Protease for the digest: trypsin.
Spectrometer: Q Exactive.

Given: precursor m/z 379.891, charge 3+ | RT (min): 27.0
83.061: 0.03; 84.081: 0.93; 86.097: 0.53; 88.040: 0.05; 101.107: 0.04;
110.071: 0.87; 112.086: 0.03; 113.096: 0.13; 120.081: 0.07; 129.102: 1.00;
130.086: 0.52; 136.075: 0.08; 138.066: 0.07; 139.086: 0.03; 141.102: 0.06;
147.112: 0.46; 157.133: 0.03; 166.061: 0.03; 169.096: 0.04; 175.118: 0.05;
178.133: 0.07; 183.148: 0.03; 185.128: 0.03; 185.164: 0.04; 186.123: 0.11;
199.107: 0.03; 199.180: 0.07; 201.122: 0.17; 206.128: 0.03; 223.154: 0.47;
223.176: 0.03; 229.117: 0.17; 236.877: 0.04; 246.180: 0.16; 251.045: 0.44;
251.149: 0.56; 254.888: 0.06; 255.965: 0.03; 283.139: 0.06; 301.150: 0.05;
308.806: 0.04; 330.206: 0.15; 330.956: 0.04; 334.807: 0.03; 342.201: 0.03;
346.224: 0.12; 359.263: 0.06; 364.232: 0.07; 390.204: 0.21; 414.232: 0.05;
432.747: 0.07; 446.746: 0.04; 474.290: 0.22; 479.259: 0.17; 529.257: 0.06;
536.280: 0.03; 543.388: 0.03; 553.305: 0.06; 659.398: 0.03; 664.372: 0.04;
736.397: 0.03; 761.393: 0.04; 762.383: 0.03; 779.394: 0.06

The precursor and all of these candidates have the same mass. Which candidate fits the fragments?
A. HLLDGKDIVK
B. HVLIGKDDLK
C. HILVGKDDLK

Option A, HLLDGKDIVK. b and y ions matched in the spectrum: 14 for A, 1 for B and 3 for C.

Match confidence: 99%
Ions assigned: 84.08 is imm. K-NH3, 86.10 is imm. L/I, 88.04 is imm. D, 101.11 is imm. K, 110.07 is imm. H, 129.10 is y1-H2O, 130.09 is y1-NH3, 147.11 is y1, 186.12 is GK internal, 201.12 is LD-CO internal, 223.15 is a2, 229.12 is LD internal, 246.18 is y2, 251.15 is b2, 301.15 is DGK internal, 330.21 is y6²⁺, 342.20 is LLD internal, 346.22 is b3-H2O, 359.26 is y3, 364.23 is b3, 390.20 is b7²⁺, 414.23 is LDGK internal, 446.75 is b8²⁺, 474.29 is y4, 479.26 is b4, 536.28 is b5, 659.40 is y6, 664.37 is b6, 761.39 is b7-H2O, 779.39 is b7